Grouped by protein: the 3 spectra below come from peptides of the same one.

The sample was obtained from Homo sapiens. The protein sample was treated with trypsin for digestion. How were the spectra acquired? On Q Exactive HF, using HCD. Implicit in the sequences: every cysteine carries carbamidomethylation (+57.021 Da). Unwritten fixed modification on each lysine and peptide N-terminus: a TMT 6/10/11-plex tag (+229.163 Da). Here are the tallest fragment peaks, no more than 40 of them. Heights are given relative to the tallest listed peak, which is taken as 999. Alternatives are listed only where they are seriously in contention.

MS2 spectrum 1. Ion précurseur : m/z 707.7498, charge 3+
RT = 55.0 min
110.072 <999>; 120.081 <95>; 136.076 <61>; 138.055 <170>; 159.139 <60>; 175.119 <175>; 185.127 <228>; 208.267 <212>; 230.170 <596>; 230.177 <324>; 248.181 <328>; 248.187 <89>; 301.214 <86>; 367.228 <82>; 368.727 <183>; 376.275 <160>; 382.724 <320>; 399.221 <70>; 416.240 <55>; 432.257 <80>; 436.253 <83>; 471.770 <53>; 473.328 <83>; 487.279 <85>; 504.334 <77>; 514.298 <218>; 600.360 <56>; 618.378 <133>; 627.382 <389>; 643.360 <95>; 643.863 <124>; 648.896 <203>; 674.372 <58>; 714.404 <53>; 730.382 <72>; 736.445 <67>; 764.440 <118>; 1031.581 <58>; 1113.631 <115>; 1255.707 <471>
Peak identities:
y1 +K 376.28
y2 +Q 504.33
y3 +N 618.38
b1 +H 367.23
b2 +F 514.30
b3 +I 627.38
b4 +H 764.44
b4(2+) 382.72
b5(2+) +V 432.26
a4 736.45
Imm-H 110.07
Imm-F 120.08
whole tag 230.17
Best hit: HFIHVLQTGQINQK (99%)

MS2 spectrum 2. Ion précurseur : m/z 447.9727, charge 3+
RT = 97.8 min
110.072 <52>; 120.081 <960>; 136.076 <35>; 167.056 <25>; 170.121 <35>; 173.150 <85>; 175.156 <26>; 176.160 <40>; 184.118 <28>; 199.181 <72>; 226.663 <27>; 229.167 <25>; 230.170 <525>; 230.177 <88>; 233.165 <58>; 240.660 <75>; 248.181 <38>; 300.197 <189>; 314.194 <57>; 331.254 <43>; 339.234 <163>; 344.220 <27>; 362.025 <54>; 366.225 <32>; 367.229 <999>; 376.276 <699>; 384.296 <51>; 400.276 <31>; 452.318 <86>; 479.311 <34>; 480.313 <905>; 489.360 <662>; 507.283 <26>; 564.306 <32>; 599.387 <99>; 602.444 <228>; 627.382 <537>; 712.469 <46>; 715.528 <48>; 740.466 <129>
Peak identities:
y1 +K 376.28
y2 +L 489.36
y3 +L 602.44
y4 +L 715.53
b1 +H 367.23
b1(2+) 184.12
b2 +L 480.31
b2(2+) 240.66
b3 +F 627.38
b3(2+) 314.19
b4 +L 740.47
a1 339.23
a2 452.32
a3 599.39
a4 712.47
Imm-H 110.07
Imm-F 120.08
whole tag 230.17
Best hit: HLFLLLK (99%)

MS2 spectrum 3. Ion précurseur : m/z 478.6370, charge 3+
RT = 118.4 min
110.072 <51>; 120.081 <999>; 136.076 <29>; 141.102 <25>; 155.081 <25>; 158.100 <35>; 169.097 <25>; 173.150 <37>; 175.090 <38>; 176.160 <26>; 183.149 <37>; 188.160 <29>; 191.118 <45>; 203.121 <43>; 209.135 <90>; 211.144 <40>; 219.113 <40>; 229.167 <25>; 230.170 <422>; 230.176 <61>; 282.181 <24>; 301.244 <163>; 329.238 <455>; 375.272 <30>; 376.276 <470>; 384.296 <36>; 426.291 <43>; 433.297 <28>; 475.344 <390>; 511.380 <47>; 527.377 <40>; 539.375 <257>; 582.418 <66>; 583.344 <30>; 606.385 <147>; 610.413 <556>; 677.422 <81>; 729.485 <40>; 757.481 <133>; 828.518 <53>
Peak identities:
y1 +K 376.28
y2 +V 475.34
y3 +M 606.39
y4 +A 677.42
b1 +V 329.24
b2 +P 426.29
b3 +L 539.38
b4 +A 610.41
b5 +F 757.48
b6 +A 828.52
a1 301.24
a3 511.38
a4 582.42
a5 729.49
PL-CO internal 183.15
AF-CO internal 191.12
PL internal 211.14
AF internal 219.11
PLA internal 282.18
Imm-F 120.08
whole tag 230.17
Best hit: VPLAFAMVK (99%)

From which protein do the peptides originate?
Small subunit processome component 20 homolog (UTP20, O75691).